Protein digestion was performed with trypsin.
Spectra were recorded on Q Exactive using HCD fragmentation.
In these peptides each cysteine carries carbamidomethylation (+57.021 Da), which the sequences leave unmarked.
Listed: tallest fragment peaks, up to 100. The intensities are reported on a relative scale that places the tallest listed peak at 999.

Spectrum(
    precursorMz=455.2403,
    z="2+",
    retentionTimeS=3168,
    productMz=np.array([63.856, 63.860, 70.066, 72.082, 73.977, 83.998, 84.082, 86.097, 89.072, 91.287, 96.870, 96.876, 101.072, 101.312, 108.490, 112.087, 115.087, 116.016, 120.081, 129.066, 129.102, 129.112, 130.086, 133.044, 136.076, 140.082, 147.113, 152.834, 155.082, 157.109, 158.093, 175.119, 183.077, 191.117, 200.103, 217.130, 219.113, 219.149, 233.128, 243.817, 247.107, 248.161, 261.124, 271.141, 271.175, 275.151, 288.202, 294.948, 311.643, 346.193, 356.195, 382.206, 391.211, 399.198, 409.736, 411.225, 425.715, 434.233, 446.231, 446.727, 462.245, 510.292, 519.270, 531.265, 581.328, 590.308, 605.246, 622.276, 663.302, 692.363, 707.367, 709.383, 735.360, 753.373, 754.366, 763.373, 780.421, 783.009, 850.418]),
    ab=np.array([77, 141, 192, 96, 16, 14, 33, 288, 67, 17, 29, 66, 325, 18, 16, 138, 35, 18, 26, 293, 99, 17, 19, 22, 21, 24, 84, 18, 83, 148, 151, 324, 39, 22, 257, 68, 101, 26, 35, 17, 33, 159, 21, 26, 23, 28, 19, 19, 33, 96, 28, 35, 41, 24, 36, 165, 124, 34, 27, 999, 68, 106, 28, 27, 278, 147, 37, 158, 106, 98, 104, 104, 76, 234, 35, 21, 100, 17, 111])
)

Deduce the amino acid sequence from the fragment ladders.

With a charge of 2+, the precursor at m/z 455.2403 amounts to 908.466 Da as a neutral molecule.

The y ladder begins at 19.018 (water plus a proton) and is read from the C-terminus:
y1 175.119: +156.101 = R
y2 288.202: +113.083 = L/I
y4 519.270: +231.068 = maybe A + C(+57.02); order not shown
y5 590.308: +71.038 = A
y6 753.373: +163.065 = Y
From the last y ion up to MH+: 156.10 = R

b series, read from the N-terminus, starting from a proton (1.007):
b 391.211: +390.204 = an unassigned stretch
b 462.245: +71.034 = A
b 622.276: +160.031 = C(+57.02)
b 735.360: +113.084 = L/I
How far from the last b ion to MH+ minus water? 156.10 = R

Match = RYAACIR, mass (calc.) = 908.465 Da. The mass differences alone cannot distinguish L from I.

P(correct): 0.98
Peaks accounted for:
| m/z | ion |
|---|---|
| 86.10 | Imm-L/I |
| 112.09 | Imm-R-17 |
| 129.11 | a1 |
| 133.04 | Imm-C(cam) |
| 136.08 | Imm-Y |
| 157.11 | y1-18 |
| 158.09 | y1-17 |
| 175.12 | y1 |
| 271.18 | y2-17 |
| 288.20 | y2 |
| 311.64 | b5^2+ |
| 391.21 | b3 |
| 446.23 | prec-18^2+ |
| 446.73 | prec-17^2+ |
| 462.25 | b4 |
| 519.27 | y4 |
| 590.31 | y5 |
| 605.25 | b5-17 |
| 622.28 | b5 |
| 707.37 | a6 |
| 735.36 | b6 |
| 753.37 | y6 |